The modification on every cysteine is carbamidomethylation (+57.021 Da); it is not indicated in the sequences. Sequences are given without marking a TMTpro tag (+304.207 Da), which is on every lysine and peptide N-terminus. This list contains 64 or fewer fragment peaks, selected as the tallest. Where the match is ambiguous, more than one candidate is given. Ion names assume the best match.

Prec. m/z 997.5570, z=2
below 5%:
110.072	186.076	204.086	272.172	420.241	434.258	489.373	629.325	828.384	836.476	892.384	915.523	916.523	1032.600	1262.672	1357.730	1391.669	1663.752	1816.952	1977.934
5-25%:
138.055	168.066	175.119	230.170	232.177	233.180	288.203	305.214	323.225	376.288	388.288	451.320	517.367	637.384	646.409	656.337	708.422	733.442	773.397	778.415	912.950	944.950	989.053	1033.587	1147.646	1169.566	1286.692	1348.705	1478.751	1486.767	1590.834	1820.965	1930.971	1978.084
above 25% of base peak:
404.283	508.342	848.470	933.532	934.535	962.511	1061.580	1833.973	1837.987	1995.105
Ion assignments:
451.320: y1
508.342: y2
637.384: y3
708.422: y4
836.476: y5
933.532: y6
1032.600: y7
1348.705: y10
1590.834: y12
404.283: b1
517.367: b2
646.409: b3
733.442: b4
848.470: b5
962.511: b6
1061.580: b7
1286.692: b9
1357.730: b10
1486.767: b11
915.523: y6-H2O
376.288: a1
489.373: a2
1033.587: a7
305.214: whole tag
934.535: y6 isotope
Likeliest peptide: VIESDNVPQAEGK (near certain, 99%)
Modifications: only the fixed ones
Elemental formula: C74[13C]14H146N18[15N]4O29
Precursor mass error: +0.9 ppm
Bonds covered: 12 of 12
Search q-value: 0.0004
From protein: Calcium uptake protein 1, mitochondrial-like (LOC103062450, A0A9F5IJI1)
Species: Python bivittatus
Order not shown by the fragments: none

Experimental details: The sample analysed here came from Python bivittatus. Sample conditions: material: heart ventricle tissue; mixed: pooled feeding timepoints (TMT multiplex). Digestion of the proteins employed trypsin. Acquisition was done on Q Exactive HF-X. The software merged each recognised isotope cluster into one peak at charge 1.